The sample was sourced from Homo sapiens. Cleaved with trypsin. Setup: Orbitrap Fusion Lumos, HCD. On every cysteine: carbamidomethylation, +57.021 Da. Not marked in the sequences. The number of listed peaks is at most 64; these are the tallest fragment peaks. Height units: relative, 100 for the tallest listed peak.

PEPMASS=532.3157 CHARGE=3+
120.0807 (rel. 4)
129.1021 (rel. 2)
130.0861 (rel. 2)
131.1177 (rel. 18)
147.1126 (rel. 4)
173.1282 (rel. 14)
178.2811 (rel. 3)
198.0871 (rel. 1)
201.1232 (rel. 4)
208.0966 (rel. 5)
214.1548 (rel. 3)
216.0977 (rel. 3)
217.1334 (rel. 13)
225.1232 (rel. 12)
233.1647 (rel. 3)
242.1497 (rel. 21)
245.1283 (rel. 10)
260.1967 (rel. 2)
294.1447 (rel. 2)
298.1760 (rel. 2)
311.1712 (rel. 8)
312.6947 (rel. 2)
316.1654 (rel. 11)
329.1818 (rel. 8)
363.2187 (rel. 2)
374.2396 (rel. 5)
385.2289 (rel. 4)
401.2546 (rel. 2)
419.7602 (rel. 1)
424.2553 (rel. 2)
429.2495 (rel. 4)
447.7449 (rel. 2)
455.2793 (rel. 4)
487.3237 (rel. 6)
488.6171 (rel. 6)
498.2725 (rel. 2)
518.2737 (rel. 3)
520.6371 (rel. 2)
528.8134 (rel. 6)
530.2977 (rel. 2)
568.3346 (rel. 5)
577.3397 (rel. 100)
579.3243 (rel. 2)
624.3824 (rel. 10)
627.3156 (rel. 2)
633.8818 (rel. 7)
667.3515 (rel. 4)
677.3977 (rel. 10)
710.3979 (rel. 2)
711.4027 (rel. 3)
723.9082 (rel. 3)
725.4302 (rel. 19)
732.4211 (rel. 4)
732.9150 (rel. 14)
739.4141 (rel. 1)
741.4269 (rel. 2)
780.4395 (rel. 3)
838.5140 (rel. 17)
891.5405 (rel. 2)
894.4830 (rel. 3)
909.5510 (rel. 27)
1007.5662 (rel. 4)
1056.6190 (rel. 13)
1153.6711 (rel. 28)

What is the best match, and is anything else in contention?
LQSLPFALTHLNLK
Conf.: 0.99

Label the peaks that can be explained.
577.3397 (y10^2+), 1153.6711 (y10), 909.5510 (y8), 242.1497 (b2), 725.4302 (y6), 838.5140 (y7), 173.1282 (internal-SL-CO), 732.9150 (y13-NH3^2+), 1056.6190 (y9), 217.1334 (internal-PF-CO), 225.1232 (b2-NH3), 316.1654 (internal-PFA), 624.3824 (y5), 245.1283 (internal-PF), 677.3977 (y12^2+), 311.1712 (b3-H2O), 329.1818 (b3), 633.8818 (y11^2+), 528.8134 (y9^2+), 487.3237 (y4), 568.3346 (y10-H2O^2+), 374.2396 (y3), 455.2793 (y8^2+), 120.0807 (imm F), 667.3515 (internal-PFALTH), 147.1126 (y1), 201.1232 (internal-SL), 429.2495 (internal-LPFA), 732.4211 (y13-H2O^2+), 214.1548 (a2), 216.0977 (internal-QS), 260.1967 (y2), 424.2553 (b4-H2O), 129.1021 (y1-H2O), 363.2187 (y6^2+), 530.2977 (internal-PFALT), 741.4269 (y13^2+), 130.0861 (y1-NH3), 312.6947 (y5^2+), 891.5405 (y8-H2O), 298.1760 (internal-SLP), 419.7602 (y7^2+), 739.4141 (b7-H2O), 198.0871 (internal-QS-H2O)

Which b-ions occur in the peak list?
b2 and b3.

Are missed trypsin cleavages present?
Count: 0.